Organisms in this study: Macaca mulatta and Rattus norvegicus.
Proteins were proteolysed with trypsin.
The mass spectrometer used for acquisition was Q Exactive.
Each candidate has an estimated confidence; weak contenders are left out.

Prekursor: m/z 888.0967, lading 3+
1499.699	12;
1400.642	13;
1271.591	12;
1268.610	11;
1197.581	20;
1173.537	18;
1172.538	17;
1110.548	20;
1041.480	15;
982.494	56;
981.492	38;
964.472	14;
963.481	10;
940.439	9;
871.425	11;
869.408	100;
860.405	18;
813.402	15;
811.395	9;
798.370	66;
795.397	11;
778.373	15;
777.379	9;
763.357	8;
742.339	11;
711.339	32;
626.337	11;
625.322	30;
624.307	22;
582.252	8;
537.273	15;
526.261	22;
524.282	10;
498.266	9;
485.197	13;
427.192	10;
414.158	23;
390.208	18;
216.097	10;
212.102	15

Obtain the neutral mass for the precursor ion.
2661.268 Da, the result of (m/z minus 1.00728) times 3.

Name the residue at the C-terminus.
Arginine, symbol R.

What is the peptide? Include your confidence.
TPNNVVSTPAPNSDASQLASSSFSQR (very strong, 99%)

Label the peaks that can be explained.
y8 (869.41) | y7 (798.37) | y9 (982.49) | b10 (981.49) | y6 (711.34) | b6 (625.32) | internal PNSD (414.16) | y5 (624.31) | b5 (526.26) | y11 (1197.58) | y10 (1110.55) | y3 (390.21) | y4 (537.27) | b8 (813.40) | internal PN (212.10) | b10-NH3 (964.47) | internal PNSDA (485.20) | y12 (1268.61) | b8-H2O (795.40) | internal PNNVV (524.28) | b4 (427.19) | b10-H2O (963.48) | internal SQ (216.10) | a5 (498.27) | internal PAPNSD (582.25)
Another precursor seems to contribute: KFVEVMTEYNATQSK/2 at m/z 887.94, with y7 (811.40) | y8 (940.44) | y9 (1041.48) | y11 (1271.59) | y13 (1499.70)